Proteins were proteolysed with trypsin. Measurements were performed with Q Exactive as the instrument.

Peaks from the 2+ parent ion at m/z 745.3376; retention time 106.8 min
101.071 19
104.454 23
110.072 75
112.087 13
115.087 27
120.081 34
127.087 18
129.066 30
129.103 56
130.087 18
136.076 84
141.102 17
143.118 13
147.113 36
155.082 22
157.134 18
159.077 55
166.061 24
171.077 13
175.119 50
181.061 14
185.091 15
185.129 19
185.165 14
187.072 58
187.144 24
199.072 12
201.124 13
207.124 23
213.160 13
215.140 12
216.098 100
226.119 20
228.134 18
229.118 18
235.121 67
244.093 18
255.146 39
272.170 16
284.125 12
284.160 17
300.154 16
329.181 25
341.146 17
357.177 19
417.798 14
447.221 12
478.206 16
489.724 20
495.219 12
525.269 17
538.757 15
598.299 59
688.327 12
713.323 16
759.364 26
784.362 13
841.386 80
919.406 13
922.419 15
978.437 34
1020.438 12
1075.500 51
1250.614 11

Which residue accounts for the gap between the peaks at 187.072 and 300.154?
The two peaks differ by 113.082; this matches leucine or isoleucine (L/I), residue mass 113.084.

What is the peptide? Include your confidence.
DALDPHGADYYPR
Posterior probability: 0.99

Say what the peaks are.
imm. Y 136.08; y7 841.39; imm. H 110.07; y4 598.30; b2 187.07; a2 159.08; y9 1075.50; y1 175.12; y2-NH3 255.15; y8 978.44; y8²⁺ 489.72; internal-GAD 244.09; y2 272.17; y5 713.32; internal-PHGAD 478.21; b3 300.15; imm. R-NH3 112.09; y6 784.36

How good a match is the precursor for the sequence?
Taking 745.3390 as the calculated m/z, the error equals -1.8 ppm.

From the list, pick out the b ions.
b2 and b3.